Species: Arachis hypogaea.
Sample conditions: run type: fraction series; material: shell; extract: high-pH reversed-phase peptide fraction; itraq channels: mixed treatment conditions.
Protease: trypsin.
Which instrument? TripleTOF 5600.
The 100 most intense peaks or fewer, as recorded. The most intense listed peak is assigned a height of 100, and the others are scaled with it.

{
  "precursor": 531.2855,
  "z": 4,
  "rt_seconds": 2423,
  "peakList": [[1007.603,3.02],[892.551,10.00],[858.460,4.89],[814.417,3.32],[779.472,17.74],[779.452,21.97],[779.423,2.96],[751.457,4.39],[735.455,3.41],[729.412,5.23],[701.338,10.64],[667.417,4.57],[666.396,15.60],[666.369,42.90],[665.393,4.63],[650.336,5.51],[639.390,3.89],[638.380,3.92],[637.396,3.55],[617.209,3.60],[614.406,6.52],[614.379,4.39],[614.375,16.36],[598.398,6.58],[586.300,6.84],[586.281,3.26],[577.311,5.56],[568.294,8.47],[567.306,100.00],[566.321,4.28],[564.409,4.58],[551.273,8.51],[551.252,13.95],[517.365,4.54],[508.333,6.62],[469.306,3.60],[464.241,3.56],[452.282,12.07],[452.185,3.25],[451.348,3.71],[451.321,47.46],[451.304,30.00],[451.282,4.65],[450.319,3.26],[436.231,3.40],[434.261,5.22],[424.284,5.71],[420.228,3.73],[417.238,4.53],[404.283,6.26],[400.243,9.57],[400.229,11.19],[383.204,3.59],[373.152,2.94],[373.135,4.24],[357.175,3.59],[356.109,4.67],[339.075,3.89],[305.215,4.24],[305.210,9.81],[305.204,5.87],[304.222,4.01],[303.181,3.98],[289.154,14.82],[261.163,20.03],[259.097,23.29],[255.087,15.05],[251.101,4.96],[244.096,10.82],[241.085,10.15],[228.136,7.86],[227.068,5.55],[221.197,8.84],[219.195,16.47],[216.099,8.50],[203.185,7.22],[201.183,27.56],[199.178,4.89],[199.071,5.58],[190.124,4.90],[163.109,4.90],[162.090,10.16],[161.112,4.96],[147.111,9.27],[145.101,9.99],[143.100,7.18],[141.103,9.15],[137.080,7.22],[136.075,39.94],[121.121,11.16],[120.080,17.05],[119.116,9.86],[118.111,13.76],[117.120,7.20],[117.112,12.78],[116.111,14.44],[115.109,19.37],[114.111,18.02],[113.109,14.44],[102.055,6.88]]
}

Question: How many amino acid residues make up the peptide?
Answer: It has 12 residues.

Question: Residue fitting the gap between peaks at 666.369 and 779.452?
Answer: A difference of 113.083 is observed; it matches leucine or isoleucine (L/I), residue mass 113.084.

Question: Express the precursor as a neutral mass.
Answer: The value is 2121.113 Da, the product of (m/z − 1.00728) and 4.

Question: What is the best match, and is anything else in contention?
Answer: [+304.2054]-FDVLINEEEDYK[+304.2054] [99%]

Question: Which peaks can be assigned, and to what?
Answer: 102.055 = imm. E; 113.109 = reporter; 114.111 = reporter; 115.109 = reporter; 116.111 = reporter; 117.112 = reporter; 117.120 = reporter; 118.111 = reporter; 119.116 = reporter; 121.121 = reporter; 136.075 = imm. Y; 137.080 = imm. Y iso1; 305.215 = intact tag; 357.175 = INE internal; 373.135 = NEE internal; 424.284 = a1; 451.321 = y1; 452.282 = b1; 567.306 = b2; 614.379 = y2; 638.380 = a3; 666.369 = b3; 729.412 = y3; 779.452 = b4; 858.460 = y4; 892.551 = b5